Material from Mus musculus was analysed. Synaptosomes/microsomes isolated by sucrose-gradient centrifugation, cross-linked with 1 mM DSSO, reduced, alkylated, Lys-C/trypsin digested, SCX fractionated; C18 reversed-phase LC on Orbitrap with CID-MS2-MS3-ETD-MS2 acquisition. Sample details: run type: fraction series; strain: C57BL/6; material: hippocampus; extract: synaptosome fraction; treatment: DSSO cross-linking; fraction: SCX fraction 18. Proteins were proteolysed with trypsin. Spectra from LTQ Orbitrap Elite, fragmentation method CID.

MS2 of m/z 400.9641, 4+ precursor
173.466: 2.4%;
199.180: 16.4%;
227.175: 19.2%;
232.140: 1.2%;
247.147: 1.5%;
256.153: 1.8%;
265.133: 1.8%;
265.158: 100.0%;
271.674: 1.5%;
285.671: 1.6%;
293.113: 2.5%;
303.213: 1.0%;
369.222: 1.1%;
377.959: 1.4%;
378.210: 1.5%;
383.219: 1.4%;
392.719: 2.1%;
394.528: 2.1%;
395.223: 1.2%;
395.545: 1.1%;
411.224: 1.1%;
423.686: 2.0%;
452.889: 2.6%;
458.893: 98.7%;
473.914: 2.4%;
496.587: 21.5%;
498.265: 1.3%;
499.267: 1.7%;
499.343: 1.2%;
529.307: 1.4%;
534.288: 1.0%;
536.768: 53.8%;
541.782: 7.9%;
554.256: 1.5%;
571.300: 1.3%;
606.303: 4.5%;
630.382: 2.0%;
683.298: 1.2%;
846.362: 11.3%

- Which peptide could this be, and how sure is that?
    ILYESTHLDPERK [0.99]

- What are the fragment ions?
  199.18  a2
227.18  b2
256.15  y4-H2O++
265.16  y4++
293.11  internal YE
303.21  y2
458.89  y11+++
496.59  y12+++
498.27  y8++
529.31  y4
536.77  b9++
541.78  y9++